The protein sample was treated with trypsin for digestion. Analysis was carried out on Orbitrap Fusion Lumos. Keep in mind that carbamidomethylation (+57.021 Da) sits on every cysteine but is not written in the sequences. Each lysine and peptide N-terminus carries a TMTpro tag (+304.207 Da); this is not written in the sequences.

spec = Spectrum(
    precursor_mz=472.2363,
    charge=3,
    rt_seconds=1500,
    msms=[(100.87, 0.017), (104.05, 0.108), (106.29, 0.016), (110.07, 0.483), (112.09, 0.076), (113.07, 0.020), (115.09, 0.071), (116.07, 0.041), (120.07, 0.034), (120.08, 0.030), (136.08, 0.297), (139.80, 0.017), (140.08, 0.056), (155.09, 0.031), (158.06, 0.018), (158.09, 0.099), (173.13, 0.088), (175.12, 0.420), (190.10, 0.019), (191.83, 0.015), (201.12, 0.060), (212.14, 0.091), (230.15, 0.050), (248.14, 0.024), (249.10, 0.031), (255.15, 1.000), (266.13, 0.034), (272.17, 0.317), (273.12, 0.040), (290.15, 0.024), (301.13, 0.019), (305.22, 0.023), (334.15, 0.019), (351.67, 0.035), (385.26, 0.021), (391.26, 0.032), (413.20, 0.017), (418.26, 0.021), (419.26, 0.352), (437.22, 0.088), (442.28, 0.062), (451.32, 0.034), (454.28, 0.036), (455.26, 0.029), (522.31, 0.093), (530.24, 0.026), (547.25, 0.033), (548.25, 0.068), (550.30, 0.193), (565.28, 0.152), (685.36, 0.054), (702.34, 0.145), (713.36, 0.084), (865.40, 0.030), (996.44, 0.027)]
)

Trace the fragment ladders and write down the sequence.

The precursor appears at m/z 472.2363 with charge 3+; its neutral mass is 1413.687 Da.

y series | from C-terminus | start H2O + H+ (19.018):
y1 175.12: +156.10 = R
y2 290.15: +115.03 = D
y3 437.22: +147.07 = F
y4 565.28: +128.06 = Q
y5 702.34: +137.06 = H
y6 865.40: +163.06 = Y
y7 996.44: +131.04 = M
The whole peptide (MH+) lies 418.25 above the last y ion, matching N with the terminal +304.21

Stepping through the b ions from the N-terminus, beginning from a proton (1.007):
b1 419.26: +418.25 = N with the terminal +304.21
b2 550.30: +131.04 = M
b3 713.36: +163.06 = Y

Calculated mass 1413.678 Da; matched peptide NMYHQFDR.

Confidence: 0.99
Fragment annotation: y1 = 175.12, y2 = 290.15, y3 = 437.22, y4 = 565.28, y5 = 702.34, y5^2+ = 351.67, y6 = 865.40, y7 = 996.44, b1 = 419.26, b2 = 550.30, b3 = 713.36, y1-NH3 = 158.09, y2-NH3 = 273.12, y4-NH3 = 548.25, a1 = 391.26, a2 = 522.31, internal HQ = 266.13, internal YH = 301.13, M immonium = 104.05, H immonium = 110.07, R-NH3 immonium = 112.09, F immonium = 120.08, Y immonium = 136.08, cleaved tag = 305.22